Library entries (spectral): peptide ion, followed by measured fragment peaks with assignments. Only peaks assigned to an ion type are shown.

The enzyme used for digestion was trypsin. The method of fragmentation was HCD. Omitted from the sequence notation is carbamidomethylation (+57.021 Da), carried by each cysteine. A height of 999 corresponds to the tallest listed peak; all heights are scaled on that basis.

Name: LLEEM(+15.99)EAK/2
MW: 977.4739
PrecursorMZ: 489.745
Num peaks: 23
129.1023 154 y(1)-H2O+
130.0858 66 y(1)-NH3+
147.1127 123 y(1)+
199.1803 999 a(2)+
201.1236 30 y(2)-NH3+
215.1385 32 int LE-CO
218.1497 131 y(2)+
227.1753 306 b(2)+
243.1348 32 int LE
277.0839 67 int EM(+15.99)
329.1823 18 y(3)-H2O+
347.1906 21 y(3)+
430.2287 29 y(4)-CH4SO+
494.2269 63 y(4)+
535.1692 23 int EEM(+15.99)E
559.2712 62 y(5)-CH4SO+
605.2584 31 y(5)-H2O+
623.2714 171 y(5)+
688.3135 463 y(6)-CH4SO+
734.2992 156 y(6)-H2O+
752.3126 921 y(6)+
801.3969 214 y(7)-CH4SO+
865.3975 381 y(7)+
Probability correct: 99%

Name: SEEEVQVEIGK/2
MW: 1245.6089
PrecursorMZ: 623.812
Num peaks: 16
129.1021 625 y(1)-H2O+
130.0861 233 y(1)-NH3+
147.1122 322 y(1)+
189.0868 945 a(2)+
199.0708 215 b(2)-H2O+
204.1341 455 y(2)+
217.0810 999 b(2)+
317.2172 286 y(3)+
346.1240 273 b(3)+
357.1761 363 int EVQ
545.3284 373 y(5)+
656.3609 268 y(6)-NH3+
673.3900 472 y(6)+
772.4613 395 y(7)+
901.5036 397 y(8)+
1030.5430 657 y(9)+
Probability correct: 99%

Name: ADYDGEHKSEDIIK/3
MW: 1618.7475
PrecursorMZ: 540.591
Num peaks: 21
129.1022 999 y(1)-H2O+
130.0863 347 y(1)-NH3+
136.0756 921 immonium Y
147.1126 662 y(1)+
159.0764 577 a(2)+
187.0713 472 b(2)+
187.1438 181 y(3)++
260.1969 223 y(2)+
314.0971 321 int SED-H2O
332.1084 300 int SED
373.2807 149 y(3)+
478.5686 136 y(12)+++
485.2717 276 y(8)++
578.3053 583 y(10)++
635.8175 459 y(11)++
704.3834 276 y(6)+
708.3406 158 y(12)-H2O++
717.3491 968 y(12)++
774.8614 718 y(13)++
832.4791 191 y(7)+
969.5309 120 y(8)+
Probability correct: 99%

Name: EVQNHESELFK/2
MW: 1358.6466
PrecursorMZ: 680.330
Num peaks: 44
120.0810 496 immonium F
129.1023 556 y(1)-H2O+
130.0864 355 y(1)-NH3+
147.1127 703 y(1)+
201.1232 531 a(2)+
211.1072 156 b(2)-H2O+
228.1342 71 int VQ
229.1186 94 b(2)+
243.1090 78 int QN
276.1727 91 y(2)-H2O+
294.1808 574 y(2)+
339.1658 133 b(3)-H2O+
357.1767 83 b(3)+
407.2653 180 y(3)+
445.2234 91 y(7)++
502.2453 112 y(8)++
557.2704 278 y(9)-H2O++
557.7635 466 y(9)-NH3++
566.2770 152 y(9)++
580.2806 61 a(5)+
590.2728 83 b(5)-H2O+
608.2775 110 b(5)+
615.8077 182 y(10)++
623.3411 216 y(5)+
671.3255 999 p-H2O++
719.3100 102 b(6)-H2O+
737.3204 113 b(6)+
752.3832 281 y(6)+
806.3387 69 b(7)-H2O+
824.3507 81 b(7)+
889.4410 385 y(7)+
935.3848 315 b(8)-H2O+
936.3713 137 b(8)-NH3+
953.3972 335 b(8)+
986.4554 78 y(8)-NH3+
1003.4827 403 y(8)+
1048.4711 262 b(9)-H2O+
1049.4601 161 b(9)-NH3+
1066.4803 389 b(9)+
1114.5156 167 y(9)-NH3+
1131.5459 201 y(9)+
1195.5349 82 b(10)-H2O+
1196.5121 60 b(10)-NH3+
1213.5580 148 b(10)+
Probability correct: 99%